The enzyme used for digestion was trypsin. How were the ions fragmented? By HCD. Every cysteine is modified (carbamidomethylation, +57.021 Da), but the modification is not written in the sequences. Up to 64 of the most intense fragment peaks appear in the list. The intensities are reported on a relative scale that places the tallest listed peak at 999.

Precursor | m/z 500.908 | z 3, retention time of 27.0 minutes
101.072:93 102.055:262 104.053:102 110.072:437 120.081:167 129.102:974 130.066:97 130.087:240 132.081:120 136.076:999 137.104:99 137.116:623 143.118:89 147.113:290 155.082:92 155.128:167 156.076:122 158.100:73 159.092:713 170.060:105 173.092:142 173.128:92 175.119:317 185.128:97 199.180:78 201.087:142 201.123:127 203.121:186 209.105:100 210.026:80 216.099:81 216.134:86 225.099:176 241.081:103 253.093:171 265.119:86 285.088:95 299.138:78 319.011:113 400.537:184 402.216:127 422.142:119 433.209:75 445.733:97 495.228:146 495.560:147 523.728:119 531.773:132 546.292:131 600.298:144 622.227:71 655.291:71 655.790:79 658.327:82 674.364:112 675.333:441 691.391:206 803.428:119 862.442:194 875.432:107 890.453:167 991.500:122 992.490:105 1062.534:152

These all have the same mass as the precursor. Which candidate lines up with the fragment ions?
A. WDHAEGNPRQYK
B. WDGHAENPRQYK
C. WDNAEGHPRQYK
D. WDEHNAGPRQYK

A
Matching b and y ions: 7 for A, 3 for B, 3 for C and 3 for D.

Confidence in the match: 99%
Peak assignments: 136.08: imm. Y | 129.10: y1-H2O+ | 159.09: imm. W | 110.07: imm. H | 147.11: y1+ | 102.06: imm. E | 130.09: y1-NH3+ | 691.39: y5+ | 862.44: y7+ | 400.54: y10+++ | 1062.53: y9+ | 495.56: precursor-NH3+++ iso1 | 495.23: precursor-NH3+++ | 600.30: y10++ | 531.77: y9++ | 991.50: y8+ | 523.73: b9-NH3++ | 674.36: y5-NH3+ | 101.07: imm. Q